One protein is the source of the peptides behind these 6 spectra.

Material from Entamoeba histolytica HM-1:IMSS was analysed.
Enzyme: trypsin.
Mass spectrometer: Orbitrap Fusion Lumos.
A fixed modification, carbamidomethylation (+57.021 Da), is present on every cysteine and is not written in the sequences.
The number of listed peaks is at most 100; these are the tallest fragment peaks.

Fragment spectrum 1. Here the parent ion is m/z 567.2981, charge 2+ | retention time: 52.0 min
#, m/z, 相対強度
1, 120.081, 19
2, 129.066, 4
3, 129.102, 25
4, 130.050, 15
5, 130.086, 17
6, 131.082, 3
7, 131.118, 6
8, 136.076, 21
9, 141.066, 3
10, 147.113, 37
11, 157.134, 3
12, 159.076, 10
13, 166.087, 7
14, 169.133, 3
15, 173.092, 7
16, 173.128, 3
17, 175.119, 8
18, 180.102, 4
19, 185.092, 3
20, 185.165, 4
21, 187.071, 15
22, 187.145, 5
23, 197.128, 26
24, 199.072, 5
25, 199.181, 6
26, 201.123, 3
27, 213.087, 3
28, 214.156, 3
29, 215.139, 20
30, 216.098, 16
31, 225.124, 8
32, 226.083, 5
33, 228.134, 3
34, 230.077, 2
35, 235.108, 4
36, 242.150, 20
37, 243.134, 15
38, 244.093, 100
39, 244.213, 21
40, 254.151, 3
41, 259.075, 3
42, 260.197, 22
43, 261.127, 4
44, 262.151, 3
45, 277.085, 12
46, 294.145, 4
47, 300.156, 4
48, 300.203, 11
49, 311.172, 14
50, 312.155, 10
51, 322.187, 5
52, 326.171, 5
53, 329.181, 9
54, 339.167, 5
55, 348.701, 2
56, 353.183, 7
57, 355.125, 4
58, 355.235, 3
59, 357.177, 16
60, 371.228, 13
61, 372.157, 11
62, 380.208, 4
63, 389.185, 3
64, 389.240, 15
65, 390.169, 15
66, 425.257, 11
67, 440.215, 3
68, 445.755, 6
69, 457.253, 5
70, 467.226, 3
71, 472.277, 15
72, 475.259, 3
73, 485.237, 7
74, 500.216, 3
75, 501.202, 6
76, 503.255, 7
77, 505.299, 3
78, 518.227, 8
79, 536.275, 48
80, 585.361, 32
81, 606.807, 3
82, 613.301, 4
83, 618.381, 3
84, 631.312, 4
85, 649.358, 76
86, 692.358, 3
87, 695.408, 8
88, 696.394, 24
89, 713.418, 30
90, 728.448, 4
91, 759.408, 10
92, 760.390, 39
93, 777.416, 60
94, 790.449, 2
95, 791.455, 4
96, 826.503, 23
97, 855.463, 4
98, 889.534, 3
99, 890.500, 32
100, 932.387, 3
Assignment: GGELQIM[+15.9949]ELK
Est. probability: 99%
Other contenders: nothing close
Identified fragments:
- y_1-H2O, 129.102
- y_1-NH3, 130.086
- y_1, 147.113
- int. GE-CO, 159.076
- int. GE, 187.071
- int. LQ-CO, 214.156
- int. EL-CO, 215.139
- a_3, 216.098
- int. EL-H2O, 225.124
- b_3-H2O, 226.083
- int. LQ, 242.150
- int. EL, 243.134
- b_3, 244.093
- int. M[+15.9949]E-H2O, 259.075
- y_2, 260.197
- int. IM[+15.9949], 261.127
- int. M[+15.9949]E, 277.085
- int. GEL, 300.156
- a_4, 329.181
- b_4-H2O, 339.167
- int. LQI, 355.235
- b_4, 357.177
- y_3-H2O, 371.228
- int. IM[+15.9949]E-H2O, 372.157
- y_6-H2O²⁺, 380.208
- int. QIM[+15.9949], 389.185
- y_3, 389.240
- int. IM[+15.9949]E, 390.169
- y_7²⁺, 445.755
- b_5-H2O, 467.226
- y_4-CH4SO, 472.277
- b_5, 485.237
- int. IM[+15.9949]EL, 503.255
- int. QIM[+15.9949]E, 518.227
- y_4, 536.275
- y_5-CH4SO, 585.361
- y_5, 649.358
- y_6-CH4SO, 713.418
- y_6-H2O, 759.408
- y_6-NH3, 760.390
- y_6, 777.416
- y_7-CH4SO, 826.503
- y_7, 890.500

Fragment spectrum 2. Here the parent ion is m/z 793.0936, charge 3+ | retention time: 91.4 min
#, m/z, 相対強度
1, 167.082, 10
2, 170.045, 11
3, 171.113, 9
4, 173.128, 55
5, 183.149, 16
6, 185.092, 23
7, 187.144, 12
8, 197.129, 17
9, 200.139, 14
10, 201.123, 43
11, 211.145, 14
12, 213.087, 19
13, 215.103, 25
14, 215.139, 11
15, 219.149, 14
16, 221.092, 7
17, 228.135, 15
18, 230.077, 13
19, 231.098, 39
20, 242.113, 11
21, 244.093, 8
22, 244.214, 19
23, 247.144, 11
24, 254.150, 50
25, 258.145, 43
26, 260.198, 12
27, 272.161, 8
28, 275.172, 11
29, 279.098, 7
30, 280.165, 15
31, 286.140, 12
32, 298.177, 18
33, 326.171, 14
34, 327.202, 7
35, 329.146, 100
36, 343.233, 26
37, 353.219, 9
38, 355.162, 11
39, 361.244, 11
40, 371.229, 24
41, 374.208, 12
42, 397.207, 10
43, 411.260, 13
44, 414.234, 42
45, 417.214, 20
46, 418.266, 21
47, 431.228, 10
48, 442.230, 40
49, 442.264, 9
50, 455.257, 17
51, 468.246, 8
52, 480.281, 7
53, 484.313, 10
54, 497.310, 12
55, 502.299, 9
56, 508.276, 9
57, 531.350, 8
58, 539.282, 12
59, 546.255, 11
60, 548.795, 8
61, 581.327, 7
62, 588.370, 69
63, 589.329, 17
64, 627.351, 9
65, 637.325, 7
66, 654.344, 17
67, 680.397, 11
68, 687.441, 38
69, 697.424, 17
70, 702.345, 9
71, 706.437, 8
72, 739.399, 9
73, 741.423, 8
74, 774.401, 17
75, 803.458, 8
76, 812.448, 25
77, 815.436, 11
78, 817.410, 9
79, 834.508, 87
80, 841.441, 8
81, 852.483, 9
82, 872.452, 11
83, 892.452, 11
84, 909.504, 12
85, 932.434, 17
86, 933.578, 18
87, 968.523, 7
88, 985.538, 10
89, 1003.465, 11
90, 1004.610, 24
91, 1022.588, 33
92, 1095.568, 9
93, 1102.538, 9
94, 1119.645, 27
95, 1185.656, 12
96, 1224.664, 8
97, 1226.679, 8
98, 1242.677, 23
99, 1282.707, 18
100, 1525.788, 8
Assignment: VDNIPSLLNEYDAVFVGIGTLK
Est. probability: 99%
Other contenders: nothing close
Identified fragments:
- y_4-NH3²⁺, 201.123
- b_2, 215.103
- int. GIG, 228.135
- int. IGT-H2O, 254.150
- y_2, 260.198
- int. IGT, 272.161
- int. IPS-H2O, 280.165
- int. DAV, 286.140
- int. IPS, 298.177
- int. VGIG, 327.202
- b_3, 329.146
- y_3-H2O, 343.233
- y_3, 361.244
- int. IPSL, 411.260
- a_4, 414.234
- y_4, 418.266
- b_4, 442.230
- y_5, 531.350
- b_5, 539.282
- y_6, 588.370
- int. PSLLNE, 654.344
- y_7, 687.441
- b_7, 739.399
- y_8, 834.508
- b_8, 852.483
- y_9, 933.578
- y_18²⁺, 968.523
- y_10, 1004.610
- b_10, 1095.568
- y_11, 1119.645
- y_12, 1282.707
- y_14, 1525.788

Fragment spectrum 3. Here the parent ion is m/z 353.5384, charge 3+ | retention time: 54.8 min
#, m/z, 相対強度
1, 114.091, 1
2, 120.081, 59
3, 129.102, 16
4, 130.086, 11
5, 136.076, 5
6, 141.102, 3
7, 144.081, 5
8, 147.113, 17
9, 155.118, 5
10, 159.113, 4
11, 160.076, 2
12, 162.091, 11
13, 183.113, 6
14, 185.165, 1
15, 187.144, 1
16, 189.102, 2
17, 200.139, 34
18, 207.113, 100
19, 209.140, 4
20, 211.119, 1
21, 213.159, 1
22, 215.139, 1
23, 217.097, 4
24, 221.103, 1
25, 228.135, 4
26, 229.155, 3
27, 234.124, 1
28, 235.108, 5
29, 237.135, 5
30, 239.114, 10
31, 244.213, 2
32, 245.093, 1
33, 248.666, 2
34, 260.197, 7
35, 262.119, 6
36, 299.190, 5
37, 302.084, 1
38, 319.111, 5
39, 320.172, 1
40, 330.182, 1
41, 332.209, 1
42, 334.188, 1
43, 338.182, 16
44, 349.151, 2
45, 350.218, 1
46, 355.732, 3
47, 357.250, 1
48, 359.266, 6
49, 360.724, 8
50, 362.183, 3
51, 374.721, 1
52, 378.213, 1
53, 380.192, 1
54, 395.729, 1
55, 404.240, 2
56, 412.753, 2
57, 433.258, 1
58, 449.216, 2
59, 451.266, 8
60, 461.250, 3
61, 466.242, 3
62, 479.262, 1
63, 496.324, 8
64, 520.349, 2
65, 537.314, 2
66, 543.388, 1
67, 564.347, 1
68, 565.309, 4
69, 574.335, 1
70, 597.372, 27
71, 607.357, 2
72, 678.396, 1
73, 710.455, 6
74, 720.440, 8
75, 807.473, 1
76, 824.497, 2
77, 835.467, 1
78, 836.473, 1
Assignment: SFNITHVLK
Est. probability: 99%
Other contenders: nothing close
Identified fragments:
- immonium F, 120.081
- y_1-H2O, 129.102
- y_1-NH3, 130.086
- y_1, 147.113
- int. VL-CO, 185.165
- int. IT-CO, 187.144
- int. NI-CO, 200.139
- a_2, 207.113
- int. HV-CO, 209.140
- int. TH-CO, 211.119
- int. VL, 213.159
- int. IT, 215.139
- b_2-H2O, 217.097
- int. TH-H2O, 221.103
- int. NI, 228.135
- int. FN-CO, 234.124
- b_2, 235.108
- int. HV, 237.135
- int. TH, 239.114
- y_4²⁺, 248.666
- y_2, 260.197
- int. FN, 262.119
- y_5²⁺, 299.190
- int. THV-H2O, 320.172
- int. THV, 338.182
- b_3, 349.151
- int. HVL, 350.218
- y_6²⁺, 355.732
- y_3, 359.266
- y_7-NH3²⁺, 404.240
- y_7²⁺, 412.753
- int. ITHV, 451.266
- int. NITH, 466.242
- y_4, 496.324
- y_5, 597.372
- y_6, 710.455
- y_7-NH3, 807.473
- y_7, 824.497

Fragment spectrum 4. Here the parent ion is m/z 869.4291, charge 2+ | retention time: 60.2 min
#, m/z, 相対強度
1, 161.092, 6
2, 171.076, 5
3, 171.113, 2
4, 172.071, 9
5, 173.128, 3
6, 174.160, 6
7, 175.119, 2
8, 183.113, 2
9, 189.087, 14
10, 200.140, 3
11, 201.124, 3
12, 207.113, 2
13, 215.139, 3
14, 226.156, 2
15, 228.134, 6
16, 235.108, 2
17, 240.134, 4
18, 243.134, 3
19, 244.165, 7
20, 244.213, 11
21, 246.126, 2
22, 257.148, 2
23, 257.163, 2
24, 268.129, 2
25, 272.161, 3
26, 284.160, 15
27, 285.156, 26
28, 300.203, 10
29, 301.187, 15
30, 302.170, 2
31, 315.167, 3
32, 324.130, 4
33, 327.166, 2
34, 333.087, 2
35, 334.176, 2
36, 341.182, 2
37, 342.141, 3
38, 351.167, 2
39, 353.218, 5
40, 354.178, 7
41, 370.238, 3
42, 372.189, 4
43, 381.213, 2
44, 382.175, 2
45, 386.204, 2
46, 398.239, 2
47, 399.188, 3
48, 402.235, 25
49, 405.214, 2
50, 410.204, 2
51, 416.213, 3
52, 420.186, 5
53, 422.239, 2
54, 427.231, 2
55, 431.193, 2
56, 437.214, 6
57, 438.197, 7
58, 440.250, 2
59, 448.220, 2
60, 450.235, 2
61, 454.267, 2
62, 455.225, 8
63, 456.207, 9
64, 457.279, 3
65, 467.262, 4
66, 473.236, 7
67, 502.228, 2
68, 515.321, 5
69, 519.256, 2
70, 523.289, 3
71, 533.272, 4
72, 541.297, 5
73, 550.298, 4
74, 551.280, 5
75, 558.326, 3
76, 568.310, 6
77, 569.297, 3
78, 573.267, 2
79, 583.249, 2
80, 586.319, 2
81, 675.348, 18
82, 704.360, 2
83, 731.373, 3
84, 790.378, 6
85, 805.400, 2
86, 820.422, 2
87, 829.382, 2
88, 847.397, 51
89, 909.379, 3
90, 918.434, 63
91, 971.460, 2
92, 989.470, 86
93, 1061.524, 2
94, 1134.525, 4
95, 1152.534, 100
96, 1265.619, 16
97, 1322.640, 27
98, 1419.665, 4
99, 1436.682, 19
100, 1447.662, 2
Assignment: TSINGLYAAGDCITGPK
Est. probability: 99%
Other contenders: nothing close
Identified fragments:
- a_2, 161.092
- b_2-H2O, 171.076
- int. GL, 171.113
- int. NG, 172.071
- int. SI-CO, 173.128
- int. SI-H2O, 183.113
- b_2, 189.087
- int. IN-CO, 200.140
- int. SI, 201.124
- int. YA-CO, 207.113
- int. IT, 215.139
- y_2-H2O, 226.156
- int. IN, 228.134
- int. YA, 235.108
- y_2, 244.165
- int. ITG, 272.161
- b_3-H2O, 284.160
- int. ING, 285.156
- y_3, 301.187
- b_3, 302.170
- int. SIN, 315.167
- int. GDC, 333.087
- int. GLY, 334.176
- int. SING, 372.189
- int. INGL, 398.239
- b_4-NH3, 399.188
- y_4, 402.235
- int. GLYA, 405.214
- b_4, 416.213
- int. NGLY, 448.220
- b_5-H2O, 455.225
- b_5-NH3, 456.207
- b_5, 473.236
- y_5, 515.321
- a_6, 558.326
- b_6-H2O, 568.310
- b_6-NH3, 569.297
- b_6, 586.319
- y_6, 675.348
- b_7-H2O, 731.373
- y_7, 790.378
- b_8, 820.422
- y_8-H2O, 829.382
- y_8, 847.397
- y_9, 918.434
- y_10-H2O, 971.460
- y_10, 989.470
- y_11-H2O, 1134.525
- y_11, 1152.534
- y_12, 1265.619
- y_13, 1322.640
- b_14-H2O, 1419.665
- y_14, 1436.682

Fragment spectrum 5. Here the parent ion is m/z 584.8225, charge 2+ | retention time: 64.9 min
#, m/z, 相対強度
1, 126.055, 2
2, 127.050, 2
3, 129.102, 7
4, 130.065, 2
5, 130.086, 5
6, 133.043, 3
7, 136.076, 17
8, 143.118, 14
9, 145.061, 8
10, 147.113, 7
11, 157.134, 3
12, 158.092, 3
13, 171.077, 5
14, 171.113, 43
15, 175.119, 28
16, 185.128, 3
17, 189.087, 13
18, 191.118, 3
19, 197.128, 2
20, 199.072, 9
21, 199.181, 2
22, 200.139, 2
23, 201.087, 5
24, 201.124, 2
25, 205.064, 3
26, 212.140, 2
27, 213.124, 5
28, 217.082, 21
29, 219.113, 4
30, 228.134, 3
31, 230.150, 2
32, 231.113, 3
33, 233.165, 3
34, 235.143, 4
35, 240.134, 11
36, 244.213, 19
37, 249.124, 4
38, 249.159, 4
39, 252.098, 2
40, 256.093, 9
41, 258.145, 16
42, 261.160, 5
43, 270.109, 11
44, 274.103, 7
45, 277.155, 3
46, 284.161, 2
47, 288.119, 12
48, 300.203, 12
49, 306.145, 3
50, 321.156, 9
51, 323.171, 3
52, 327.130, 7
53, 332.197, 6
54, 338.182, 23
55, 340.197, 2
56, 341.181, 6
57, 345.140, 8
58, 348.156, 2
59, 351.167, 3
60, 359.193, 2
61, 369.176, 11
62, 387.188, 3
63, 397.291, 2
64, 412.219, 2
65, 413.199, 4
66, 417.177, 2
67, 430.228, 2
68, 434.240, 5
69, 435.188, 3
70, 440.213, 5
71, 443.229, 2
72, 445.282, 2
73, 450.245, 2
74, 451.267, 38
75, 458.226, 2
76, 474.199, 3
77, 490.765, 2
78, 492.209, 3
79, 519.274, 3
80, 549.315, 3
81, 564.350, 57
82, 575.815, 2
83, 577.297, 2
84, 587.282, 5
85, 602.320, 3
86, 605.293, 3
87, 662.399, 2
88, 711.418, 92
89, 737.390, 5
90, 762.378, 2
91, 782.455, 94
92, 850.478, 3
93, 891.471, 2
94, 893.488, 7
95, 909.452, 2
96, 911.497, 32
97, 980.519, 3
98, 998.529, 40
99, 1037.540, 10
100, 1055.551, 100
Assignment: LGSEAFIIYR
Est. probability: 99%
Other contenders: nothing close
Identified fragments:
- int. GS-H2O, 127.050
- immonium Y, 136.076
- a_2, 143.118
- int. GS, 145.061
- y_1-NH3, 158.092
- b_2, 171.113
- y_1, 175.119
- int. SE-CO, 189.087
- int. AF-CO, 191.118
- int. SE-H2O, 199.072
- int. EA, 201.087
- int. SE, 217.082
- int. AF, 219.113
- a_3, 230.150
- int. FI-CO, 233.165
- b_3-H2O, 240.134
- int. IY-CO, 249.159
- int. GSE-H2O, 256.093
- b_3, 258.145
- int. FI, 261.160
- int. SEA-H2O, 270.109
- int. GSE, 274.103
- int. IY, 277.155
- int. SEA, 288.119
- y_2-NH3, 321.156
- int. AFI, 332.197
- y_2, 338.182
- int. GSEA, 345.140
- int. EAF, 348.156
- a_4, 359.193
- b_4-H2O, 369.176
- b_4, 387.188
- a_5, 430.228
- y_3-NH3, 434.240
- int. SEAF, 435.188
- b_5-H2O, 440.213
- int. AFII, 445.282
- y_3, 451.267
- b_5, 458.226
- y_8-H2O²⁺, 490.765
- y_9-H2O²⁺, 519.274
- y_4, 564.350
- precursor-H2O²⁺, 575.815
- a_6, 577.297
- b_6-H2O, 587.282
- b_6, 605.293
- y_5, 711.418
- y_6, 782.455
- y_7-H2O, 893.488
- y_7, 911.497
- y_8-H2O, 980.519
- y_8, 998.529
- y_9-H2O, 1037.540
- y_9, 1055.551
Looks chimeric with: EFNDLVQFR (2+), giving y_3 450.245, y_4 549.315, y_5 662.399, y_7 891.471

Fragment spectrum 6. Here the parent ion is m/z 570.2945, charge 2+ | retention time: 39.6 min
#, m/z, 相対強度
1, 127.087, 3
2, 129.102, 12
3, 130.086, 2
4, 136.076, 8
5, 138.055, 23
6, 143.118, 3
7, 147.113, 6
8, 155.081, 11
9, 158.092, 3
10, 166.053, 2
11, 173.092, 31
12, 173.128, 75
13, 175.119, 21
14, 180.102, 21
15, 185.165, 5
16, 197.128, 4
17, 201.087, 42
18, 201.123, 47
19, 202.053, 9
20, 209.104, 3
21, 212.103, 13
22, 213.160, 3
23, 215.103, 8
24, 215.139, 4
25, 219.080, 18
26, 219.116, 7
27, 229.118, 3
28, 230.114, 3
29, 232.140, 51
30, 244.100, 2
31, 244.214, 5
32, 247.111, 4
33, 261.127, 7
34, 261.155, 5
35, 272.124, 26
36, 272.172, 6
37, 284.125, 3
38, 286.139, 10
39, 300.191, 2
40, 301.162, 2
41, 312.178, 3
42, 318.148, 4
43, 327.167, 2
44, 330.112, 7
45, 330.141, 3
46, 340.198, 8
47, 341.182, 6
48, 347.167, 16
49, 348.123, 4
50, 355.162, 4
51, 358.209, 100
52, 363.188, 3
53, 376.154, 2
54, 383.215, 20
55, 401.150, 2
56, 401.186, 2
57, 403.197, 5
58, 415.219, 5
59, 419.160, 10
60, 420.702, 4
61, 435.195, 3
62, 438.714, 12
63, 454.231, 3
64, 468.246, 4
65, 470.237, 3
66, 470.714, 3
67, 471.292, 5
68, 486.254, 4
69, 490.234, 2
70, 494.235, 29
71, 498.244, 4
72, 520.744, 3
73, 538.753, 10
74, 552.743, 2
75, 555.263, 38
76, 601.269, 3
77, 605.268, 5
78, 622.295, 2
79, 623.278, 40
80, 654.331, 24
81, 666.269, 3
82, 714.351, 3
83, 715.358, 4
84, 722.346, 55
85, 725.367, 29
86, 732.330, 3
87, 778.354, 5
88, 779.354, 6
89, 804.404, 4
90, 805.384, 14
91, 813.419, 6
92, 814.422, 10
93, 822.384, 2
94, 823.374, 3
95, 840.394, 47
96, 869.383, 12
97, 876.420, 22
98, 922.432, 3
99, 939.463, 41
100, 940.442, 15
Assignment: SIVDAVGDAHR
Est. probability: 99%
Other contenders: nothing close
Identified fragments:
- y_1-NH3, 158.092
- a_2, 173.128
- y_1, 175.119
- b_2, 201.123
- int. VGD, 272.124
- int. VDA, 286.139
- b_3, 300.191
- y_2, 312.178
- y_7²⁺, 363.188
- y_3, 383.215
- b_4, 415.219
- y_8²⁺, 420.702
- b_5-H2O, 468.246
- y_9²⁺, 470.237
- b_5, 486.254
- y_4, 498.244
- y_5, 555.263
- y_6, 654.331
- y_7, 725.367
- y_8-H2O, 822.384
- y_8-NH3, 823.374
- y_8, 840.394
- y_9-NH3, 922.432
- y_9, 939.463

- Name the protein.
  Glutamate synthase beta subunit, putative (EHI_110520, C4LUA1).

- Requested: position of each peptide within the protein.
  SFNITHVLK (3-11), GGELQIMELK (105-114), VDNIPSLLNEYDAVFVGIGTLK (208-229), LGSEAFIIYR (284-293), TSINGLYAAGDCITGPK (401-417), SIVDAVGDAHR (418-428).

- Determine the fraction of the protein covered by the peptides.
  79 out of 448 residues (18%).